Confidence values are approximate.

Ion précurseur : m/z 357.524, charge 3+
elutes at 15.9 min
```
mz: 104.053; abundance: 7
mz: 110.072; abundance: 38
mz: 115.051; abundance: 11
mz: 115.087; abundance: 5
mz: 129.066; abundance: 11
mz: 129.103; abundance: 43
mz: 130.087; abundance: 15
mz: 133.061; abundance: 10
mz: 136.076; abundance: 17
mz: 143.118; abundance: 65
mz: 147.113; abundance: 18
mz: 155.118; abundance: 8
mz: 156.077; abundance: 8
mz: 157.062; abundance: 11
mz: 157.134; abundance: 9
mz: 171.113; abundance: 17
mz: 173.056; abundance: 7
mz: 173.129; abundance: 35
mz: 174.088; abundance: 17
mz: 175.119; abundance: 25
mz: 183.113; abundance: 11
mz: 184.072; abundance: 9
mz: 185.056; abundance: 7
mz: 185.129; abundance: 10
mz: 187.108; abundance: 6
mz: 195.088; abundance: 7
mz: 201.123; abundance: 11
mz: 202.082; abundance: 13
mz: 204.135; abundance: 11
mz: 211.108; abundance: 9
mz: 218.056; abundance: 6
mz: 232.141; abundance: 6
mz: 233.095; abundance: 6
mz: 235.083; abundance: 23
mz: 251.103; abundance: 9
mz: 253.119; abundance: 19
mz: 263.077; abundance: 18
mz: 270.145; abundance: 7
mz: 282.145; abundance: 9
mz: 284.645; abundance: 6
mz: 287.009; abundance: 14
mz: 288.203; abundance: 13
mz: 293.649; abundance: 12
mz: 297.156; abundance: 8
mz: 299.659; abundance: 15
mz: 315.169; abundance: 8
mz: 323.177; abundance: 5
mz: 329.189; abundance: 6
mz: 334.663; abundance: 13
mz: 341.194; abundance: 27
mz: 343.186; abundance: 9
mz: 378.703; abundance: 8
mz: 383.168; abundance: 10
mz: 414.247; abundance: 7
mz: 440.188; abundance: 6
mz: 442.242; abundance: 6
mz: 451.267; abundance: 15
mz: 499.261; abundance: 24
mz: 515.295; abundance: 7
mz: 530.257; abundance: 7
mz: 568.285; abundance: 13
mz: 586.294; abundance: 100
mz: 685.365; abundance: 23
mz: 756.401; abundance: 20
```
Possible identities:
1) NSIAVSGTHGK (very strong)
Modifications: none
Theoretical neutral mass: 1069.5516 Da
Backbone bonds with an ion: 9 of 10
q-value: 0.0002
Protein match: UDP-N-acetylmuramate--L-alanine ligase (murC, Q181B7)
Location: 103-113
Neutral mass: 1069.550 Da
Order not shown by the fragments: N1-S2
Fragment matches: {"110.072": "immonium H", "129.103": "y1-H2O", "130.087": "y1-NH3", "143.118": "int(AV-CO)", "147.113": "y1", "157.134": "int(IA-CO)", "171.113": "int(AV)", "173.129": "int(SI-CO)", "174.088": "a2", "183.113": "int(SI-H2O)", "184.072": "b2-H2O", "185.056": "b2-NH3", "185.129": "int(IA)", "187.108": "y2-NH3", "195.088": "int(HG)", "201.123": "int(SI)", "202.082": "b2", "204.135": "y2", "284.645": "y6-H2O++", "293.649": "y6++", "297.156": "b3-H2O", "315.169": "b3", "341.194": "y3", "343.186": "y7++", "378.703": "y8++", "383.168": "int(SGTH)", "442.242": "y4", "499.261": "y5", "568.285": "y6-H2O", "586.294": "y6", "685.365": "y7", "756.401": "y8"}

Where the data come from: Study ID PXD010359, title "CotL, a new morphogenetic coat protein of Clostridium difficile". The material is from Clostridioides difficile 630. Spore protein pellets in 8 M urea/100 mM NH4HCO3, sonicated, reduced (TCEP), alkylated (iodoacetamide), digested with Lys-C then trypsin, C18 desalted; nLC-1000 coupled to Q Exactive HF, DDA. Enzyme: trypsin. MS2 spectra: HCD, acquired on Q Exactive HF.